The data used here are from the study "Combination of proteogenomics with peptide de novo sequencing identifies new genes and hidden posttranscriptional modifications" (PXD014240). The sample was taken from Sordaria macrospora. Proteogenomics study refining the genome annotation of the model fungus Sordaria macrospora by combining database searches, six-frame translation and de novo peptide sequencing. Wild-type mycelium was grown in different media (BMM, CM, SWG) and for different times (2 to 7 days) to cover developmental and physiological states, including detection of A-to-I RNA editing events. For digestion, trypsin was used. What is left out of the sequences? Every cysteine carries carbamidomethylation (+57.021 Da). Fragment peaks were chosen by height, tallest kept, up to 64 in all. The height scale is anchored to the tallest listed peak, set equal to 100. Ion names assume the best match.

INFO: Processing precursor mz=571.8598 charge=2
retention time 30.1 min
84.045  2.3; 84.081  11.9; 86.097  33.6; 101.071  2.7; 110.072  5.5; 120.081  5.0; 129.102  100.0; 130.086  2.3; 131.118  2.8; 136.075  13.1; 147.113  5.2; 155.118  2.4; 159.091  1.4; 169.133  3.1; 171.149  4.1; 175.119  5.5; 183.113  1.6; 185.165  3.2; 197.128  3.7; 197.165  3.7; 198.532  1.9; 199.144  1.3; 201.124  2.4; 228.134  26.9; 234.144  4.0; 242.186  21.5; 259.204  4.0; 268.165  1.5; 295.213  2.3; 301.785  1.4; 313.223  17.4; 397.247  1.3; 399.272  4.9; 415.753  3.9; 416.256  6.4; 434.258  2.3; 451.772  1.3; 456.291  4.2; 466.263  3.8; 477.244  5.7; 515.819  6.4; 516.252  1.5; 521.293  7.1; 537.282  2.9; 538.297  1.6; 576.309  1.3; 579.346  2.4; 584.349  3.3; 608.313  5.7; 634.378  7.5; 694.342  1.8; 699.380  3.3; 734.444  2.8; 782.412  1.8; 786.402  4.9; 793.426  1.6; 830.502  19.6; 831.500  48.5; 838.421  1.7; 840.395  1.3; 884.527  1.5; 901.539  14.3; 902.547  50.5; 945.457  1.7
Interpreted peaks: y_1 +K = 147.11, y_2 +S = 234.14, y_4 +SI = 434.26, y_5 +S = 521.29, y_6 +I = 634.38, y_8 +PV = 830.50, y_8(2+) = 415.75, y_9 +A = 901.54, b_2 +IK = 242.19, b_3 +A = 313.22, y_1-H2O = 129.10, y_1-NH3 = 130.09, y_4-H2O = 416.26, b_3-H2O = 295.21, int APV = 268.17, int PVIS = 397.25, immonium K-NH3 = 84.08, immonium L/I = 86.10
Interpretation: IKAPVISSISK
Match confidence: high
Next best: nothing close
Molecular formula: C52H95N13O15
Backbone bonds with an ion: 7 of 10
Neutral mass: 1141.705 Da
Stretches of unproven order: I1-K2, P4-V5, S8-I9